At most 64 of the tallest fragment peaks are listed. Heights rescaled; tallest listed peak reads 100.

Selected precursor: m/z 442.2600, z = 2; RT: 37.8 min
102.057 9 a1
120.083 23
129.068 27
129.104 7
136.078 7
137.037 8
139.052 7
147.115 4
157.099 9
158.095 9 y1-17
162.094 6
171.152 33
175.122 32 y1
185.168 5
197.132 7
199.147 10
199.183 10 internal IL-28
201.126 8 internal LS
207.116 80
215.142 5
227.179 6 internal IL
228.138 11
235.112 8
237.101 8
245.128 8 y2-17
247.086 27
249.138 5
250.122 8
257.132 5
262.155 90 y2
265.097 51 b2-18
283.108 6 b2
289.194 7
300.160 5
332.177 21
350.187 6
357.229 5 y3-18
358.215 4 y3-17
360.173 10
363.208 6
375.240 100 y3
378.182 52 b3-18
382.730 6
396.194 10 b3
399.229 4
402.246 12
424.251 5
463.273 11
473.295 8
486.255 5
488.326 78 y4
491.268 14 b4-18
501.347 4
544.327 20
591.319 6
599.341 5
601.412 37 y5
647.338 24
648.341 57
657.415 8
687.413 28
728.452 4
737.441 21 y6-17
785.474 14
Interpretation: EH[+15.9949]ILLSR, 0.75
Precursor neutral mass: 882.505 Da

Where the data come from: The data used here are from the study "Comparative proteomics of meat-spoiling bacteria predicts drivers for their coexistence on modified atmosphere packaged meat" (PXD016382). Sample details: material: bacterial cells; medium: meat simulation medium; time: exponential growth phase. The peptides result from digestion with trypsin. Data were collected with HCD fragmentation on Q Exactive HF-X.